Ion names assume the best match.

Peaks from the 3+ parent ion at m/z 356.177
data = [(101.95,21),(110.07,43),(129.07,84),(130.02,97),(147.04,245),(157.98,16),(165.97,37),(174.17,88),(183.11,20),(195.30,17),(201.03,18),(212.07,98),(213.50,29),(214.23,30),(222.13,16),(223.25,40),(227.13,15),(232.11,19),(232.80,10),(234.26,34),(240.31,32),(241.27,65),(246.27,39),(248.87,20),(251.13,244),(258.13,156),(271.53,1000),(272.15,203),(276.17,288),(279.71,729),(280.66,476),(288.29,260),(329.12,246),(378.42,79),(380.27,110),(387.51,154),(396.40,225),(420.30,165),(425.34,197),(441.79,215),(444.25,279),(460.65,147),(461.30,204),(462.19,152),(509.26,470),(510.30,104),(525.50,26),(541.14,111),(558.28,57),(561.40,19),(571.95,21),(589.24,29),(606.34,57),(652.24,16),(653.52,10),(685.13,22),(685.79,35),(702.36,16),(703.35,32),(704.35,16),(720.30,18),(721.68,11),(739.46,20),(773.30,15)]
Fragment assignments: imm. H (110.07), y1-H2O (129.07), y1 (147.04), y3++ (174.17), a2 (223.25), b4-H2O++ (246.27), b2 (251.13), y2-H2O (258.13), y2 (276.17), y5++ (279.71), y3-H2O (329.12), b3 (380.27), b7++ (396.40), y4-NH3 (444.25), b8++ (460.65), y4 (461.30), b4 (509.26), b4 13C (510.30), y5 (558.28), b5 (606.34), b6-NH3 (703.35), b6-NH3 13C (704.35), b6 (720.30)
Suggested sequence: IHEEPNAEK, probability 0.99
Molecular formula: C45H71N13O17
Theoretical neutral mass: 1065.5091 Da
Intensity explained: 50%
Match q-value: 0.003
Protein: Ribonuclease R (rnr, O32231)
Residues: 474-482
Measured neutral mass: 1065.509 Da
Order not shown by the fragments: I1-H2

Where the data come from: The biological material was derived from Bacillus subtilis subsp. subtilis str. 168. Sample details: strain: 168; material: cells; medium: LB; extract: anti-FLAG affinity pull-down, in-gel tryptic digest. The enzyme used for digestion was trypsin. The instrument was Q Exactive Plus. Fragment masses are of low resolution, good to about 0.5 m/z.